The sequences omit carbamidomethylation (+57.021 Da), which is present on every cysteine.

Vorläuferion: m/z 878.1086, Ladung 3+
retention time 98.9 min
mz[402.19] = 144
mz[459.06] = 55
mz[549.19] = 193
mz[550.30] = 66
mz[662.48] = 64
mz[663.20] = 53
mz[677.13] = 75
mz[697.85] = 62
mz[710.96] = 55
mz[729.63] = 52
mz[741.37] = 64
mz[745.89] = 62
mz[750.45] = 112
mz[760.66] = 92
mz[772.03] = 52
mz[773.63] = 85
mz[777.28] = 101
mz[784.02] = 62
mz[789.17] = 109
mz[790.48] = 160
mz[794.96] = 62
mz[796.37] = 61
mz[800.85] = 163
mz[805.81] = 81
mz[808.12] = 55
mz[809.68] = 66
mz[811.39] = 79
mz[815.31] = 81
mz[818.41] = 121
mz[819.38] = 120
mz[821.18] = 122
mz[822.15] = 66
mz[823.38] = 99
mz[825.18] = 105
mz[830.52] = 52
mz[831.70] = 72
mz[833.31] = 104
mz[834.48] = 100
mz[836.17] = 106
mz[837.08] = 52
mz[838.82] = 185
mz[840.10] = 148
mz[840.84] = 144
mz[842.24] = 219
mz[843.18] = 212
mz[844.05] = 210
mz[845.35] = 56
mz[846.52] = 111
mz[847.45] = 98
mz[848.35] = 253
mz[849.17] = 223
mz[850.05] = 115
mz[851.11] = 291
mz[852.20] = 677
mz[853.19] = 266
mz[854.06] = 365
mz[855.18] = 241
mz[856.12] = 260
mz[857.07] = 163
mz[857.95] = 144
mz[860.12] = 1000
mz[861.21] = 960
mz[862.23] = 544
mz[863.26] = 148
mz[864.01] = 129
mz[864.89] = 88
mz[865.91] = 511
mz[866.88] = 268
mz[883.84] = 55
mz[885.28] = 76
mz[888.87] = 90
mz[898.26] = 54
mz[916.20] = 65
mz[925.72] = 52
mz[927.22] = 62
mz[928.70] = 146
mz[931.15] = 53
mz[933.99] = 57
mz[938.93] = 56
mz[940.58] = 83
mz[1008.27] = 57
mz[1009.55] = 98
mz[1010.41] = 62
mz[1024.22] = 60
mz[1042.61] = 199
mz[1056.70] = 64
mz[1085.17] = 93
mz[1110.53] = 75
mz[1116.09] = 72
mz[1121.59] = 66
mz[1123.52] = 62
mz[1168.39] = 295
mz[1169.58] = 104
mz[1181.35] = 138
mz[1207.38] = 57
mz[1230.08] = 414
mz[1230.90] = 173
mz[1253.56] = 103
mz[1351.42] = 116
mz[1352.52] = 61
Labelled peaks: 402.19 is y3 +QVR | 549.19 is y4 +F | 662.48 is y5 +L | 777.28 is y6 +D | 848.35 is y7 +A | 1121.59 is y9 +SW | 818.41 is y14^2 | 1168.39 is y21^2 | 811.39 is b8 | 1110.53 is b11 +GEL | 928.70 is b18^2 | 1042.61 is b20^2 +DL | 1116.09 is b21^2 +F | 1230.08 is b23^2 +QV | 830.52 is y7-H2O | 550.30 is y4 13C
Rank 1: ALLPESAEGELAAVCSWADLFQVR
How sure: 0.90
Formula: C117H182N30O37S
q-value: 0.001

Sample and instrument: Digested with trypsin. Method used for fragmentation: CID. Fragment m/z values are accurate only to about 0.5.